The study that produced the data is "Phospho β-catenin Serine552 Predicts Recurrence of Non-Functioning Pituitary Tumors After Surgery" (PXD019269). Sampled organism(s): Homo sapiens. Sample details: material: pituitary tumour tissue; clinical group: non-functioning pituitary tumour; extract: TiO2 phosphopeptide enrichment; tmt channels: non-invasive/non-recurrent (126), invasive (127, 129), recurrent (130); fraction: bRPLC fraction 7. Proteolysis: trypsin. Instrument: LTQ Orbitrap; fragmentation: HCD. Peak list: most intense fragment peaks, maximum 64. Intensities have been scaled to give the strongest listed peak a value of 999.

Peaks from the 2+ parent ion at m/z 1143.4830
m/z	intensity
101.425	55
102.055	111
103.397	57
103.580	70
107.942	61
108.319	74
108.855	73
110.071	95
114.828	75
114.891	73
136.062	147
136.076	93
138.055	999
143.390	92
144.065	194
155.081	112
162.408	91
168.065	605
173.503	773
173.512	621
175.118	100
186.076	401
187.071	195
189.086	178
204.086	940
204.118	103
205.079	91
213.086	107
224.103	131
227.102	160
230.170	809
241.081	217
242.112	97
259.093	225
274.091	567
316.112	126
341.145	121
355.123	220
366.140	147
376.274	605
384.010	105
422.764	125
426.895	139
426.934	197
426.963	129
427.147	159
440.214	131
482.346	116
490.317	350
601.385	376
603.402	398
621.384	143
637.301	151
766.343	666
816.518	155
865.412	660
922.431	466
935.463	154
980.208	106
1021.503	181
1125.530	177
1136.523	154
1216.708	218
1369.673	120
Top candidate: (+229.16)-DYEEVGVDSVEGEGEEEGE, 90%
Formula: C91[13C]4H141N20[15N]O44; Calculated monoisotopic mass: 2284.9546 Da; Mass error: -1.4 ppm; Matched intensity: 24%; Order taken from the database: D1-E3, S9-E17, G18-E19
Peak labels:
imm. E 102.055
imm. Y 136.076
y2-H2O 187.071
y2 205.079
tag ion 230.170
y3-H2O 316.112
b3 637.301
b4 766.343
b5 865.412
b6 922.431
b7 1021.503
b8 1136.523